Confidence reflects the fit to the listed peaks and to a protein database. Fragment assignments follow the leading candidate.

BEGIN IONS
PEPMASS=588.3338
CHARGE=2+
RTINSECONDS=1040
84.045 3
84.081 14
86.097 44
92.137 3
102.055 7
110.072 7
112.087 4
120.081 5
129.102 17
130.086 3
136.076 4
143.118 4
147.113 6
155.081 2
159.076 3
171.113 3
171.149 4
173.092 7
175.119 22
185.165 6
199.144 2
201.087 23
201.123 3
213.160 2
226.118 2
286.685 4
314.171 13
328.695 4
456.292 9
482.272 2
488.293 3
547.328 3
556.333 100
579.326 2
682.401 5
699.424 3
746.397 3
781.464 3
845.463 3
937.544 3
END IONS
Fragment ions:
175.119  y1 +R
488.293  y8(2+)
201.087  b2 +AE
314.171  b3 +I
699.424  y6-CH4SO
746.397  y6-NH3
845.463  y7-NH3
456.292  y8-CH4SO(2+)
937.544  b9-CH4SO
173.092  a2
556.333  precursor-CH4SO(2+)
579.326  precursor-H2O(2+)
84.045  immonium E-H2O
86.097  immonium L/I
102.055  immonium E
112.087  immonium R-NH3
Ranking:
* AEIVTM[Oxidation]ALRR | 90%
Chemical formula: C49H90N16O15S; Monoisotopic mass: 1174.6492 Da; Precursor error: +3.2 ppm; Share of listed intensity explained: 69%; Cleavages seen: 3 of 9; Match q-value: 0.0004; Organism: Roseburia intestinalis; Measured neutral mass: 1174.653 Da; Residues whose order the peaks leave open: A1-E2, V4-R9

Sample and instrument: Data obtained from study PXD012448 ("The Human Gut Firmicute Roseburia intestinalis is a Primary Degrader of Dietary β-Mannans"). Organism(s): Roseburia intestinalis L1-82. The study asks how the gut Firmicute Roseburia intestinalis degrades dietary β-mannans. Cultures grown on YCFA with glucose or acetylated galactoglucomannan (AcGGM) as sole carbon source were compared by label-free proteomics of gel-fractionated proteins. The digestion used trypsin. The peptide ions were fragmented by HCD; the mass spectrometer was Q Exactive.